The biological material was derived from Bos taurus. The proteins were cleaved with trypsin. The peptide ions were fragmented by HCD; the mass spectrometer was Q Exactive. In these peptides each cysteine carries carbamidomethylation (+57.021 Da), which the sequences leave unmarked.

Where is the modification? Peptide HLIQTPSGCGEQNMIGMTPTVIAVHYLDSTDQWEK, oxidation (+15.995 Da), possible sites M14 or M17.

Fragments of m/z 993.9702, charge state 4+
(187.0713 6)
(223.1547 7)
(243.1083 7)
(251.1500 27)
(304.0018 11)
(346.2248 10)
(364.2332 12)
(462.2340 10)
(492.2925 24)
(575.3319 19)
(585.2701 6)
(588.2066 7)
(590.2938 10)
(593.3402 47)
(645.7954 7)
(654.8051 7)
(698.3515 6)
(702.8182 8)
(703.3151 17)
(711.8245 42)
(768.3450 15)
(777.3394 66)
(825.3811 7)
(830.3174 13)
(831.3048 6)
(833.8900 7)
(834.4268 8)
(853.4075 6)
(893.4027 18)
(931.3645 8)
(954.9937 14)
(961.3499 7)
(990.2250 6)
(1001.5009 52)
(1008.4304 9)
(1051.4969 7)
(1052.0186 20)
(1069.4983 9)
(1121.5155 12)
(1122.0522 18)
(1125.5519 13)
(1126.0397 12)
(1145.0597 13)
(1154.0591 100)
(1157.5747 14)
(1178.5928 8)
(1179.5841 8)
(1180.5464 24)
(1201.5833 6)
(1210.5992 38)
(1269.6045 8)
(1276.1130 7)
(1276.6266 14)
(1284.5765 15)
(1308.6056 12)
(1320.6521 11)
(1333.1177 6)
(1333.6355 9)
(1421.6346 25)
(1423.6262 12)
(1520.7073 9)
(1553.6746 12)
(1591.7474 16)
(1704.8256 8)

With the modification at M17, the peptide reads HLIQTPSGCGEQNMIGM(ox)TPTVIAVHYLDSTDQWEK. The signal assigned to b14^2+ at 777.3394, y20^2+ at 1154.0591 and y21^2+ at 1210.5992 is compatible with M17 and not with M14.

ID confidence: near certain
Fragment matches: y3 +WEK (462.2340); y4 +Q (590.2938); y7 +STD (893.4027); y8 +D (1008.4304); y9 +L (1121.5155); y10 +Y (1284.5765); y11 +H (1421.6346); y12 +V (1520.7073); y13 +A (1591.7474); y14 +I (1704.8256); y17^2+ +PTV (1001.5009); y18^2+ +T (1052.0186); y19^2+ +M(ox) (1125.5519); y20^2+ +G (1154.0591); y21^2+ +I (1210.5992); y22^2+ +M (1276.1130); y23^2+ +N (1333.1177); b2 +HL (251.1500); b3 +I (364.2332); b4 +Q (492.2925); b5 +T (593.3402); b10 (1051.4969); b11 +E (1180.5464); b12 +Q (1308.6056); b12^2+ (654.8051); b13^2+ +N (711.8245); b14 +M (1553.6746); b14^2+ (777.3394); b15^2+ +I (833.8900); b24^2+ (1276.6266); y20-64^2+ (1122.0522); y20-18^2+ (1145.0597); y21-64^2+ (1178.5928); y21-18^2+ (1201.5833); b3-18 (346.2248); b5-18 (575.3319); b12-18^2+ (645.7954); b13-18^2+ (702.8182); b13-17^2+ (703.3151); b14-18^2+ (768.3450); b15-17^2+ (825.3811); b16-18^2+ (853.4075); a2 (223.1547); int GE (187.0713); int QN (243.1083); int PSGCGE (588.2066)